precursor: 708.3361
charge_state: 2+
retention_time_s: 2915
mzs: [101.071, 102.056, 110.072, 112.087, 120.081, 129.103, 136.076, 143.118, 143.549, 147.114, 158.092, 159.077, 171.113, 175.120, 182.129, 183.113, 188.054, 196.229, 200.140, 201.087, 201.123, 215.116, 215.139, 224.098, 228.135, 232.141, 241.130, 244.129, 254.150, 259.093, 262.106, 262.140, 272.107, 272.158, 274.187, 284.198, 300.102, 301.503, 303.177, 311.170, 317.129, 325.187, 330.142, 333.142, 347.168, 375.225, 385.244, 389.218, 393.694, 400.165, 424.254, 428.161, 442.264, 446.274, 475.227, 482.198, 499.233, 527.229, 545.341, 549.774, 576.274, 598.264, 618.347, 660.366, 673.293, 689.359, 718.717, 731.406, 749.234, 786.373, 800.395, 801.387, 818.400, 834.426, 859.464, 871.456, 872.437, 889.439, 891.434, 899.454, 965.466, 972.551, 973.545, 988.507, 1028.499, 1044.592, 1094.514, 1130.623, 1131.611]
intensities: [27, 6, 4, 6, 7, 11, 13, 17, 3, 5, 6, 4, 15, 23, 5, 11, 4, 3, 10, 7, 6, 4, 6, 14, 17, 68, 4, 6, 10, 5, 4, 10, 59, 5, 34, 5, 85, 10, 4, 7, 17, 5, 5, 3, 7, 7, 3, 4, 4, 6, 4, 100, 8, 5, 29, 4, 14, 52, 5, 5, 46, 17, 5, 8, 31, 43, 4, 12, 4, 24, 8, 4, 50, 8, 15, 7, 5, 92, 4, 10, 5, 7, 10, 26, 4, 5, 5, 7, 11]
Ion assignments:
101.071,immonium Q
102.056,immonium E
112.087,immonium R-NH3
143.118,int(VA-CO)
158.092,y1-NH3
159.077,int(TG)
171.113,int(VA)
175.120,y1
200.140,int(VQ-CO)
201.087,int(AE)
215.116,y2-NH3
215.139,int(IT)
228.135,int(VQ)
232.141,y2
272.107,a3
300.102,b3
330.142,y3-NH3
347.168,y3
400.165,a4
428.161,b4
475.227,y5
499.233,a5
527.229,b5
576.274,y6
598.264,b6
689.359,y7
800.395,y8-H2O
818.400,y8
889.439,y9
988.507,y10
Peptide candidates: {"C(+39.99)GVQVAEITGADGR": "70%"}
Neutral mass: 1414.658 Da

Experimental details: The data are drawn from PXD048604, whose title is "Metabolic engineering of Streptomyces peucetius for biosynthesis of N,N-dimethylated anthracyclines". Organism of origin: Streptomyces peucetius subsp. caesius. Enzymatic digestion was performed using trypsin. Instrument: Q Exactive HF (fragmentation by HCD).